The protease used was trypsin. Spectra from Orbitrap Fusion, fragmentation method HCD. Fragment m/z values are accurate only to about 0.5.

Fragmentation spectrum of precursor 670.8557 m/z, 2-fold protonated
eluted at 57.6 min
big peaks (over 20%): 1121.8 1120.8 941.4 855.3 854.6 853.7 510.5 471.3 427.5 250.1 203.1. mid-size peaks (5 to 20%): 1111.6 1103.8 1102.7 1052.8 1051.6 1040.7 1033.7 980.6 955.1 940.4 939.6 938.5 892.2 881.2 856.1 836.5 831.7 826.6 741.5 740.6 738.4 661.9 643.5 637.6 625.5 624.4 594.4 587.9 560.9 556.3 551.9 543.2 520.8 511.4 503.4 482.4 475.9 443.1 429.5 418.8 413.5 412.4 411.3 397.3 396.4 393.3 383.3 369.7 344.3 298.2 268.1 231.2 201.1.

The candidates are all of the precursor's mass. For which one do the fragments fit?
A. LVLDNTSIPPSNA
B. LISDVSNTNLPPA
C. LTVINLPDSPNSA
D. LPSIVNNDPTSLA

Answer: D
Tally of matched b and y ions: 1 for A, 3 for B, 1 for C and 9 for D.

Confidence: 99%
Interpreted peaks:
298.2 b3
393.3 b4-H2O
411.3 b4
482.4 a5
510.5 b5
511.4 b5 13C
624.4 b6
661.9 precursor-H2O^2
738.4 b7
831.7 y8
836.5 b8-NH3
853.7 b8
854.6 b8 13C
1033.7 b10-H2O
1051.6 b10
1120.8 b11-H2O
1121.8 b11-H2O 13C